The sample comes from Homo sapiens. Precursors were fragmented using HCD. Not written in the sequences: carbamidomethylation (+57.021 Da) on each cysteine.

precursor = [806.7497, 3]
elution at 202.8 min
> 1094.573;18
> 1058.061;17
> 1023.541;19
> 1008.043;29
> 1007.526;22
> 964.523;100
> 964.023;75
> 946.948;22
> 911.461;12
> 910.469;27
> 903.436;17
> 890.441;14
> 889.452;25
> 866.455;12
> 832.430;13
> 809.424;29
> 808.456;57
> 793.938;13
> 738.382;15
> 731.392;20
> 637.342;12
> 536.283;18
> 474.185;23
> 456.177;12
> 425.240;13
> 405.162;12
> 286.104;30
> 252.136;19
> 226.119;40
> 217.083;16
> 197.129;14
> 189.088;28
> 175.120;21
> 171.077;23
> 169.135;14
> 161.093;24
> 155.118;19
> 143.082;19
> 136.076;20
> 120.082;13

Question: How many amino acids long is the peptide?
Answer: A total of 23 residues.

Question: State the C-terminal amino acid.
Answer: R = arginine.

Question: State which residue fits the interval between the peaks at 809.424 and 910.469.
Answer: A residue mass of 101.048, that of threonine (T), matches the observed gap of 101.045.

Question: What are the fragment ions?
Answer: y1+ 175.120; y4+ 536.283; y5+ 637.342; y6+ 738.382; y7+ 809.424; y8+ 910.469; y9+ 1023.541; y10+ 1094.573; y18++ 964.023; y19++ 1007.526; y20++ 1058.061; b2+ 189.088; b4+ 405.162; b2-H2O+ 171.077; b3-H2O+ 286.104; b5-H2O+ 474.185; a2+ 161.093; int PV-CO 169.135; int PV 197.129; int TD 217.083; int PVID 425.240; immonium Y 136.076; y18++ iso1 964.523

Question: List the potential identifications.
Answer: STDTSPVIDAVTHALTATTPYTR
Assignment confidence: 0.99

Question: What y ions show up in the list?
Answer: y1, y4, y5, y6, y7, y8, y9, y10, y18, y19 and y20.

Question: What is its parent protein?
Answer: D-beta-hydroxybutyrate dehydrogenase, mitochondrial (BDH1, Q02338), residues 292 to 314.